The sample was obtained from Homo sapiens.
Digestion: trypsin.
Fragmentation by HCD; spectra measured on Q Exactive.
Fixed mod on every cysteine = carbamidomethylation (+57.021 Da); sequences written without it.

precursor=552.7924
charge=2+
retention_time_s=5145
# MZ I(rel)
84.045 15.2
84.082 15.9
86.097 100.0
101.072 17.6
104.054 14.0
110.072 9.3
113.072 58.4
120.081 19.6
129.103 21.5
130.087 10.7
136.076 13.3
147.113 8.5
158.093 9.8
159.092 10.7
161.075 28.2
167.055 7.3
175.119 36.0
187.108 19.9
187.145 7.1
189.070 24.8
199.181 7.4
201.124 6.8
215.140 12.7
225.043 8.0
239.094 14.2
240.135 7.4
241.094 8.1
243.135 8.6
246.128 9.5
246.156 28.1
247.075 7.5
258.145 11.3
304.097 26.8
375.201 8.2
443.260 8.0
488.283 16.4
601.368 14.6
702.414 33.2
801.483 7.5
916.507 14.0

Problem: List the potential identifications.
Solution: GMDVTLLEAR (99%)

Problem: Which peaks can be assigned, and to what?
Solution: 175.12 = y1, 246.16 = y2, 375.20 = y3, 488.28 = y4, 601.37 = y5, 702.41 = y6, 801.48 = y7, 916.51 = y8, 189.07 = b2, 304.10 = b3, 158.09 = y1-NH3, 161.08 = a2, 187.15 = int(TL-CO), 201.12 = int(VT), 215.14 = int(TL), 243.14 = int(LE), 247.08 = int(MD), 84.05 = imm(E-H2O), 86.10 = imm(L/I), 104.05 = imm(M)

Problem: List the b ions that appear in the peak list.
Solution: b2 and b3.

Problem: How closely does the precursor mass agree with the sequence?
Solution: A theoretical m/z of 552.7895 puts the error at +5.2 ppm.

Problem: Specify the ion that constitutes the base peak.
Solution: At m/z 86.097: imm(L/I), corresponding to the immonium ion of leucine or isoleucine.